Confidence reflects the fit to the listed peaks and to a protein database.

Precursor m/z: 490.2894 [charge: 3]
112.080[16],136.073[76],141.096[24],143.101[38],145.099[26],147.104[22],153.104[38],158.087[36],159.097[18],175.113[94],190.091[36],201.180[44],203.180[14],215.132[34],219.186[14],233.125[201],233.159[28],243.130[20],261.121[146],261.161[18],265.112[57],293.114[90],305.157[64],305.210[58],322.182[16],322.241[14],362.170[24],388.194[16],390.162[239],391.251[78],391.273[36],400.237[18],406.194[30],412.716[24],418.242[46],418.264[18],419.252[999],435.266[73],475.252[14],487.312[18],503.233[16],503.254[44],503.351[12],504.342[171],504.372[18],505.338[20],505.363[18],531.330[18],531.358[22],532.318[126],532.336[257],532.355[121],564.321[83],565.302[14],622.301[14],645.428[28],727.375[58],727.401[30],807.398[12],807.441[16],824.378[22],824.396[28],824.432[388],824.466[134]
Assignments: 322.182: y2 +FR, 435.266: y3 +L, 564.321: y4 +E, 727.375: y5 +Y, 824.432: y6 +P, 412.716: y6++, 419.252: b1 +[iTRAQ8plex]-N, 532.336: b2 +L, 645.428: b3 +I, 305.157: y2-NH3, 418.242: y3-NH3, 807.398: y6-NH3, 391.251: a1, 504.342: a2, 233.125: int PY-CO, 261.121: int PY, 293.114: int YE, 390.162: int PYE, 406.194: int YEL, 136.073: imm(Y), 305.210: tag ion
ID: [iTRAQ8plex]-NLIPYELFR
Est. probability: 0.99
Elemental formula: C63[13C]7H109N16[15N]O17 | Monoisotopic mass: 1467.8393 Da | Error: +4.8 ppm | Backbone bonds with an ion: 7 of 8 | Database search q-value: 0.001 | Measured neutral mass: 1467.846 Da | Order not fixed by the main ion series: F8-R9

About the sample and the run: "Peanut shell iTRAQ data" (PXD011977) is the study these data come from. Source species: Arachis hypogaea. Conditions of this sample: run type: fraction series; material: shell; extract: high-pH reversed-phase peptide fraction; itraq channels: mixed treatment conditions. Enzyme: trypsin. Measurements were performed with TripleTOF 5600 as the instrument.